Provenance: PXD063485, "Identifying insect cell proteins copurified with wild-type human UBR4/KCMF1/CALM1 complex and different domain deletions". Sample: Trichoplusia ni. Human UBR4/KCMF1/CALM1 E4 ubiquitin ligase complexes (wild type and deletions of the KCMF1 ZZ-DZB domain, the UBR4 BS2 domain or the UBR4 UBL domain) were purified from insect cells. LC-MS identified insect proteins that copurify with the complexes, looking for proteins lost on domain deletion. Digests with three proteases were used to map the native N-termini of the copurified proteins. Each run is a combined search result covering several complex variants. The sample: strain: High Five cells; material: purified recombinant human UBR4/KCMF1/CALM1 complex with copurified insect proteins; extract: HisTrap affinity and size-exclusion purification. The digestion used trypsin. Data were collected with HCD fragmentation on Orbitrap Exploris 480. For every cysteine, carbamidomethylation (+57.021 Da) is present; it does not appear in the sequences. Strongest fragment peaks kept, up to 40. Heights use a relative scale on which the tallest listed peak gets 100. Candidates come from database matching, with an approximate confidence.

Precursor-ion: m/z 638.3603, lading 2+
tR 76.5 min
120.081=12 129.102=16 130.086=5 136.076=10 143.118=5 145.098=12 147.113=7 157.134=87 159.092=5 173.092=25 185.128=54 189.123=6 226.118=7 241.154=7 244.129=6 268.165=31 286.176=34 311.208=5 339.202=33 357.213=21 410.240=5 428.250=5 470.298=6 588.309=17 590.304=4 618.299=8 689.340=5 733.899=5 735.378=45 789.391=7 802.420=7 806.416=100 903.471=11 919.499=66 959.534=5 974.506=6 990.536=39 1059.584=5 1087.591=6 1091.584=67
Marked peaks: imm(F) (120.081); internal-TA-CO (145.098); a2 (157.134); internal-TA (173.092); b2 (185.128); y2 (189.123); b3-H2O (268.165); b3 (286.176); b4-H2O (339.202); b4 (357.213); b5 (470.298); y5 (588.309); y6 (735.378); y7-NH3 (789.391); y7 (806.416); y8 (919.499); b9 (959.534); y9 (990.536); b10 (1087.591); y10 (1091.584)
Assignment: AITALAFRDQAV (very likely)
Modified residues: none | Formula: C57H94N16O17 | Calculated monoisotopic mass: 1274.6983 Da | Matched intensity: 83% | Bond coverage: 8 of 11 | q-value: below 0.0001 | From protein: Target of rapamycin complex subunit lst8 (LOC113501701, A0A7E5WE25) | Protein positions: 303-314 | Order taken from the database: A1-I2, R8-D9, A11-V12